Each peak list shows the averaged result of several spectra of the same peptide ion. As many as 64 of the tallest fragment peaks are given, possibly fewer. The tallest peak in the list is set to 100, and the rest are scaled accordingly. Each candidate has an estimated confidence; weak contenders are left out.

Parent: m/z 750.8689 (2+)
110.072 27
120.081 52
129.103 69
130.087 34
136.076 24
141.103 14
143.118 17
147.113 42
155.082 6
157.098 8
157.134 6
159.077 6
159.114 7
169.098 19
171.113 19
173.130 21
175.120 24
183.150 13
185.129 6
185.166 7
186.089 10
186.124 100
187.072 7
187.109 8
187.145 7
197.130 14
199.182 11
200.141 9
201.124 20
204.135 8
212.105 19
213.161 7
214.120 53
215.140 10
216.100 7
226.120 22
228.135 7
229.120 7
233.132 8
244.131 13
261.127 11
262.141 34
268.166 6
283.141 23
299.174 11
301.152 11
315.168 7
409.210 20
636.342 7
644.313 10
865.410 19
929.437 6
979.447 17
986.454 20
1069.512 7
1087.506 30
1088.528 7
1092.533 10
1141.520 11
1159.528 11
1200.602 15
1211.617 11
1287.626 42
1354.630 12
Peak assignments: y1 +K 147.113; y2 +D 262.141; y3 +F 409.210; y5 +NL 636.342; y8 +GVD(na) 929.437; y9 +G 986.454; y10 +T 1087.506; y11 +L 1200.602; y12 +S 1287.626; y12^2 644.313; b2 +NV 214.120; b3 +S 301.152; b9 865.410; b10 +N 979.447; b11 +L 1092.533; b13 +FD 1354.630; y1-H2O 129.103; y1-NH3 130.087; y2-H2O 244.131; b3-H2O 283.141; a2 186.124; int GV 157.098; int TG 159.077; int VS-CO 159.114; int VS-H2O 169.098; int SL-CO 173.130; int VS 187.109; int LT-CO 187.145; int LT-H2O 197.130; int NL-CO 200.141; int SL 201.124; int LT 215.140; int TGG 216.100; int NL 228.135; int TGGV 315.168; imm. F 120.081; y10 M+1 1088.528
Putative peptide: NVSLTGGVDNLFDK + a sodium ion in place of a proton (+21.982 Da) (site open) - 99%

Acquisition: The analysed material came from Escherichia coli. Ions fragmented via HCD.